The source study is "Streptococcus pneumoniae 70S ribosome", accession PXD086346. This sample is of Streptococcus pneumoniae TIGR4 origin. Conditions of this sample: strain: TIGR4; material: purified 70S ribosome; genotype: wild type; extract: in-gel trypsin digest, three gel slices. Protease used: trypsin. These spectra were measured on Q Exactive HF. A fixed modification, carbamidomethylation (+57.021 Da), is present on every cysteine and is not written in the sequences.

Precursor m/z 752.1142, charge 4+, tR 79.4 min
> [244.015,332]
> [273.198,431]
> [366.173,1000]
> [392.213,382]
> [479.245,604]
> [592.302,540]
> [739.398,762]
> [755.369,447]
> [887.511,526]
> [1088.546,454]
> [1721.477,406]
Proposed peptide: DIHPEYRPVVFM(ox)DTTTGYQFLSGSTK
Match confidence: 0.60
Not ruled out: anything else (0.40)
Precursor neutral mass: 3004.428 Da
Assignments:
| m/z | ion |
|---|---|
| 366.173 | b3 |
| 392.213 | y4 |
| 479.245 | y5 |
| 739.398 | y7 |